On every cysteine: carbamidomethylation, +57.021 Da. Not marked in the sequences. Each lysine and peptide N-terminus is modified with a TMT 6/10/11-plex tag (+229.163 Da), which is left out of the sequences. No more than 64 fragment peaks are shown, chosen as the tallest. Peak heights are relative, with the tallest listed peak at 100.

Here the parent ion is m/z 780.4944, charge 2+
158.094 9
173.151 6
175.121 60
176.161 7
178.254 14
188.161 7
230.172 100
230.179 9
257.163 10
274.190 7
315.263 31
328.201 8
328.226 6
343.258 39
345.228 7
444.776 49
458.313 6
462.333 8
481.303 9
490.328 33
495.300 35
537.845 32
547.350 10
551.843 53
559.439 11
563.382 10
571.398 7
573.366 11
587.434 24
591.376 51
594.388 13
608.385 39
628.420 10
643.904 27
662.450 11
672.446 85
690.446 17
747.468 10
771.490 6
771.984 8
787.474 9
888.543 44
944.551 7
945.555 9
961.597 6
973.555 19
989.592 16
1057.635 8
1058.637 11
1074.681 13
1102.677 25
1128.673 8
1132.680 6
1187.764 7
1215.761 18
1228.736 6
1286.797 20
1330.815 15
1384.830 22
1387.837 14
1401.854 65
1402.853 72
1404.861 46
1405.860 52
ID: KWDTLLAVR
Assignment confidence: 99%
Chemical formula: C67[13C]8H124N16[15N]2O17
Calculated monoisotopic mass: 1558.9601 Da
Error: +9.1 ppm
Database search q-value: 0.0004
Protein match: Isoleucine--tRNA ligase (ileS, B8FT35)
Position in protein: 799-807
Neutral mass: 1558.974 Da
Stretches of unproven order: none
Peaks accounted for:
- 158.094: y1-NH3
- 175.121: y1
- 230.172: tag ion
- 257.163: y2-NH3
- 274.190: y2
- 328.201: y3-NH3
- 328.226: int(TLL)
- 345.228: y3
- 458.313: y4
- 495.300: b4^2
- 551.843: b5^2
- 559.439: a1
- 571.398: y5
- 587.434: b1
- 608.385: b6^2
- 643.904: b7^2
- 672.446: y6
- 771.490: parent-H2O^2
- 771.984: parent-NH3^2
- 787.474: y7
- 888.543: b3
- 961.597: a4
- 973.555: y8
- 989.592: b4
- 1074.681: a5
- 1102.677: b5
- 1187.764: a6
- 1215.761: b6
- 1286.797: b7

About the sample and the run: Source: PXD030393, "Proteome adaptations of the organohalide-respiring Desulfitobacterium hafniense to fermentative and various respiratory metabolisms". Sample species: Desulfitobacterium hafniense DCB-2. Sample details: strain: DCB-2; material: cells; extract: OFF-Gel peptide fraction; fraction: 12. Digestion was done with trypsin. Instrument used: Orbitrap Fusion Lumos. Fragmentation used: HCD.